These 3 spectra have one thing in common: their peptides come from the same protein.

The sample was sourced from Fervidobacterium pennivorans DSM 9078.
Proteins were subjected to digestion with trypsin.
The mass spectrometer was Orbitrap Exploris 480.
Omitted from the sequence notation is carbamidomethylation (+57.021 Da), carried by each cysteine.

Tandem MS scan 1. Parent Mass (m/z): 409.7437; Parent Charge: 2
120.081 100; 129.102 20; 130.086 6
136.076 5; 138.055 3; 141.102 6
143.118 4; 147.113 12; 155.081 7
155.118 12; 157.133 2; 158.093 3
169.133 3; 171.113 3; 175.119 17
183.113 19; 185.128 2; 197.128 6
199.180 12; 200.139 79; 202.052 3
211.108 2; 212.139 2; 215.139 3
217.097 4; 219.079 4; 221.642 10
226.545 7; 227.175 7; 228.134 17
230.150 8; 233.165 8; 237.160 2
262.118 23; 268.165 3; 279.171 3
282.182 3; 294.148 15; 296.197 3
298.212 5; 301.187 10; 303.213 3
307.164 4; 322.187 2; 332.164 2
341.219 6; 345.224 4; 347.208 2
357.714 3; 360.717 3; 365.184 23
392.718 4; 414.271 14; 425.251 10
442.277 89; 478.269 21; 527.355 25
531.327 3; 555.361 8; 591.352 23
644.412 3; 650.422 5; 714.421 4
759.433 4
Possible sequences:
1) NLLLAM[Oxidation]K (confidence 99%)
Annotation:
129.10: y1-H2O
130.09: y1-NH3
147.11: y1
200.14: a2
211.11: b2-NH3
228.13: b2
230.15: y2-CH4SO
294.15: y2
301.19: y3-CH4SO
332.16: int LAM[Oxidation]
341.22: b3
365.18: y3
414.27: y4-CH4SO
478.27: y4
527.36: y5-CH4SO
591.35: y5
Further peaks fit a co-eluting peptide: ILAGLDIVEKR/3 at m/z 409.59, with y1 175.12, b2 227.18, b3 298.21, y2 303.21, y4 531.33, y5 644.41, y6 759.43

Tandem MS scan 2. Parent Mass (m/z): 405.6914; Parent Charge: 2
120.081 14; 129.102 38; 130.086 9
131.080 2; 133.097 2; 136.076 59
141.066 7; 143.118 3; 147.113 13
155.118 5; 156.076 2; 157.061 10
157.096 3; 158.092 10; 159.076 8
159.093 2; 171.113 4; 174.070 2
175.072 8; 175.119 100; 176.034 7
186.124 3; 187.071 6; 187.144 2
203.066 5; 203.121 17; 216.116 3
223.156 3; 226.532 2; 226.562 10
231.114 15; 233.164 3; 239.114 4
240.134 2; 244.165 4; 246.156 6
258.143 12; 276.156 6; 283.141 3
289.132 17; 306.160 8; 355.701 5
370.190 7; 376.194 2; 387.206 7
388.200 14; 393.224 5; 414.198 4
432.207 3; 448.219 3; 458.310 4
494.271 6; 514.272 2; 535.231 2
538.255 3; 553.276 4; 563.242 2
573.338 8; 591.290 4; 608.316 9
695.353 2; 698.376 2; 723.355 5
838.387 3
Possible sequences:
1) SDNTFAR (confidence 99%)
Annotation:
120.08: immonium F
158.09: y1-NH3
175.07: a2
175.12: y1
203.07: b2
246.16: y2
376.19: y3-NH3
393.22: y3
494.27: y4
591.29: y5-NH3
608.32: y5

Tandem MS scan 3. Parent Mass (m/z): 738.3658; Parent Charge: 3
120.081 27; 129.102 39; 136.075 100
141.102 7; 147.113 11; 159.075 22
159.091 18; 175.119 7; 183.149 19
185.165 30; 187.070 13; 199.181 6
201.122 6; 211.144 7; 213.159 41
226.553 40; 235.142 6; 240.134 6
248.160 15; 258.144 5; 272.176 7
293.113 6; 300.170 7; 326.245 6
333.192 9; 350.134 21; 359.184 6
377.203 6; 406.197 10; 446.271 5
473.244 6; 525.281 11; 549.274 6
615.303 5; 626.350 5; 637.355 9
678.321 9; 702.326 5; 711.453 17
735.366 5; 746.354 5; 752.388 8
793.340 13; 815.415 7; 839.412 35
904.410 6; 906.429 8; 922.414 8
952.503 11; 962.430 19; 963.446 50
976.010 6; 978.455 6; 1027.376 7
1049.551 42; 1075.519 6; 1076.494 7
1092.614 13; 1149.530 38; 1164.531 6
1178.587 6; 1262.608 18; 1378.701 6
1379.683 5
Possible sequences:
1) DAYLDEKSLEPLSDFLETK (confidence 99%)
Annotation:
120.08: immonium F
129.10: y1-H2O
136.08: immonium Y
147.11: y1
159.08: a2
187.07: b2
248.16: y2
350.13: b3
377.20: y3
525.28: y9++
637.36: y5
752.39: y6
839.41: y7
904.41: b8-H2O
922.41: b8
952.50: y8
1049.55: y9
1164.53: b10
1178.59: y10
1378.70: y12
Further peaks fit a co-eluting peptide: VIIWGIDEWSTR/2 at m/z 737.89, with y1 175.12, b2 213.16, b3 326.25, y4 549.27, y5 678.32, y7 906.43, y8 963.45, y9 1149.53, y10 1262.61

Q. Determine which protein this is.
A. CRISPR system Cms endoribonuclease Csm3 (Ferpe_1552, H9UDM6).

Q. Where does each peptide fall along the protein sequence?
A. SDNTFAR (98-104), DAYLDEKSLEPLSDFLETK (111-129), NLLLAMK (179-185).

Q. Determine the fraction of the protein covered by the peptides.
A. 33 of its 241 residues (14%).